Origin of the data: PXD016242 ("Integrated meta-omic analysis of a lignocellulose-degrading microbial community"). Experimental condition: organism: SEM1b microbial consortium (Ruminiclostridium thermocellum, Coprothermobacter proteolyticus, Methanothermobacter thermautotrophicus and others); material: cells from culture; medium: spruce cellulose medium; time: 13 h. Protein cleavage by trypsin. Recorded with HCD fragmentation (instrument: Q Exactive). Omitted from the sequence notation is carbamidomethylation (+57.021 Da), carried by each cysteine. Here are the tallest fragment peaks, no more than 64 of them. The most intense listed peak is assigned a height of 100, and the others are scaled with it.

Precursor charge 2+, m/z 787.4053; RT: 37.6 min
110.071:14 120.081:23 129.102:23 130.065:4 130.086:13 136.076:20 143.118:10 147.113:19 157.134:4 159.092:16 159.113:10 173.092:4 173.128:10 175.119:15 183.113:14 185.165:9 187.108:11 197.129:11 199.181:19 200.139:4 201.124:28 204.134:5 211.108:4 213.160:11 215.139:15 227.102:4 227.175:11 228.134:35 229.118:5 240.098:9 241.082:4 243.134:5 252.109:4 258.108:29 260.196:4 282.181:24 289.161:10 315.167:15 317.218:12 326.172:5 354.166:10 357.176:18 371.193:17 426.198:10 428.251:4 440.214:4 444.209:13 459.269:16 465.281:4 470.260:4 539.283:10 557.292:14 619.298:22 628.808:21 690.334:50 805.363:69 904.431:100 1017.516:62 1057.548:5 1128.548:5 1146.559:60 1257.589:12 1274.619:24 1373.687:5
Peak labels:
- 159.113: internal-SV-CO
- 173.128: a2
- 175.119: y1
- 183.113: b2-H2O
- 185.165: internal-IV-CO
- 187.108: internal-SV
- 200.139: internal-VQ-CO
- 201.124: b2
- 213.160: internal-IV
- 215.139: internal-EI-CO
- 228.134: internal-VQ
- 240.098: internal-QE-H2O
- 243.134: internal-EI
- 258.108: internal-QE
- 282.181: b3-H2O
- 289.161: y2
- 315.167: internal-SVQ
- 357.176: internal-VQE
- 371.193: internal-QEI
- 428.251: b4
- 444.209: y8-NH3++
- 459.269: y4
- 470.260: internal-VQEI
- 539.283: b5-H2O
- 557.292: b5
- 619.298: y5
- 628.808: y11-H2O++
- 690.334: y6
- 805.363: y7
- 904.431: y8
- 1017.516: y9
- 1128.548: y10-H2O
- 1146.559: y10
- 1257.589: y11-NH3
- 1274.619: y11
- 1373.687: y12
Candidate: ISVQEIVDACGLNR (very high, 99%)
Elemental formula: C65H112N20O23S
Monoisotopic mass: 1572.7930 Da
Matched intensity: 74%
Bonds covered: 11 of 13
Protein match: Regulatory protein TetR (Cthe_2667, A3DIT7)
Protein positions: 27-40
Protein's organism: Acetivibrio thermocellus
Observed mass: 1572.796 Da
Order not shown by the fragments: I1-S2, G11-L12